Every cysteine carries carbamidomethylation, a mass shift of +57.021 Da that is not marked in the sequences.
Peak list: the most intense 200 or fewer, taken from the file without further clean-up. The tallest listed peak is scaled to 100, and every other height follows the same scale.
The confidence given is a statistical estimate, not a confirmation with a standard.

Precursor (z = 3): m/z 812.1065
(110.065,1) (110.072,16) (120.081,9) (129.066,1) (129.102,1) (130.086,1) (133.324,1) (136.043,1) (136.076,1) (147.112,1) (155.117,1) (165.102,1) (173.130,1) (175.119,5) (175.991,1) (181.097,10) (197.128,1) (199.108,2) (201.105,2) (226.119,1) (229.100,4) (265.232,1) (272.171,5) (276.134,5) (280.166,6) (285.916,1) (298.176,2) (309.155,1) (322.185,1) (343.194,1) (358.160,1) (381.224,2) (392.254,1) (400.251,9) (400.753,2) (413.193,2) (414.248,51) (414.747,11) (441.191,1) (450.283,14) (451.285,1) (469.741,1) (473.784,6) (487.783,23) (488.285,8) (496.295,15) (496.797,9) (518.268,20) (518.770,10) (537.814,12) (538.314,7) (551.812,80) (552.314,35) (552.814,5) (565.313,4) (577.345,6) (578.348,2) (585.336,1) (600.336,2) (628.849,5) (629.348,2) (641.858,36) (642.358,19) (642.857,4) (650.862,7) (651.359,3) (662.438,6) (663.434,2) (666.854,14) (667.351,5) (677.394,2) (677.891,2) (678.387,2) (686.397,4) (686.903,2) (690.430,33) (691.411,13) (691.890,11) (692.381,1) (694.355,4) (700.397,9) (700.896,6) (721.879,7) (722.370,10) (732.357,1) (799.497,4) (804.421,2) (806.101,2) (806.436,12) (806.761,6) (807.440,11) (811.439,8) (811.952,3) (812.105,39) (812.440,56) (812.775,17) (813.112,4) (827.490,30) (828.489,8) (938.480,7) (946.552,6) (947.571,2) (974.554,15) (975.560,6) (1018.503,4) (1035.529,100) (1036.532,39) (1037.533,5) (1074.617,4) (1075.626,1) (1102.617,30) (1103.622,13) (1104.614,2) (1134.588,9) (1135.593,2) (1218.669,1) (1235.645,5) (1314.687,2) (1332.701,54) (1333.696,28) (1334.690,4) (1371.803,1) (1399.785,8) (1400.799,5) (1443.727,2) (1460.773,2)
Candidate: [-17.0265]-QIRPVIHFQPTVPMLEDKFR
Match probability: 99%
Modifications: cyclisation to pyroglutamate on the N-terminus
Molecular formula: C113H176N30O28S
Monoisotopic mass: 2433.2991 Da
Precursor error: -0.6 ppm
Cleavages seen: 15 of 19
Protein's organism: Homo sapiens
Neutral mass: 2433.298 Da
Identified fragments: 110.07 [immonium H] | 120.08 [immonium F] | 175.12 [y1] | 181.10 [internal PT-H2O] | 197.13 [a2] | 199.11 [internal PT] | 201.11 [internal PM-CO] | 226.12 [internal QP] | 229.10 [internal PM] | 276.13 [internal FQ] | 280.17 [internal PTV-H2O] | 298.18 [internal PTV] | 322.19 [y2] | 358.16 [internal LED] | 381.22 [b3] | 413.19 [internal HFQ] | 414.25 [b7^2] | 414.75 [b7^2 isotope] | 450.28 [y3] | 451.29 [y3 isotope] | 469.74 [y7^2] | 487.78 [b8^2] | 488.29 [b8^2 isotope] | 518.27 [y8^2] | 518.77 [y8^2 isotope] | 551.81 [b9^2] | 552.31 [b9^2 isotope] | 552.81 [b9^2 2nd isotope] | 565.31 [y4] | 577.35 [b5] | 578.35 [b5 isotope] | 600.34 [b10^2] | 641.86 [b11-H2O^2] | 642.36 [b11-H2O^2 isotope] | 642.86 [b11-H2O^2 2nd isotope] | 650.86 [b11^2] | 651.36 [b11^2 isotope] | 662.44 [a6] | 666.85 [y11^2] | 667.35 [y11^2 isotope] | 690.43 [b6] | 691.89 [b12-NH3^2] | 694.36 [y5] | 700.40 [b12^2] | 700.90 [b12^2 isotope] | 721.88 [y12-H2O^2] | 722.37 [y12-NH3^2] | 799.50 [a7] | 804.42 [y13^2] | 806.10 [prec-H2O^3] | 806.44 [prec-NH3^3] | 812.11 [prec^3] | 812.44 [prec^3 isotope] | 812.78 [prec^3 2nd isotope] | 813.11 [prec^3 3rd isotope] | 827.49 [b7] | 828.49 [b7 isotope] | 938.48 [y7] | 974.55 [b8] | 975.56 [b8 isotope] | 1018.50 [y8-NH3] | 1035.53 [y8] | 1036.53 [y8 isotope] | 1037.53 [y8 2nd isotope] | 1074.62 [a9] | 1075.63 [a9 isotope] | 1102.62 [b9] | 1103.62 [b9 isotope] | 1134.59 [y9] | 1135.59 [y9 isotope] | 1235.65 [y10] | 1314.69 [y11-H2O] | 1332.70 [y11] | 1333.70 [y11 isotope] | 1334.69 [y11 2nd isotope] | 1399.79 [b12] | 1400.80 [b12 isotope] | 1443.73 [y12-NH3]

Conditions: The biological source of the sample is Homo sapiens. Fragmentation type: HCD.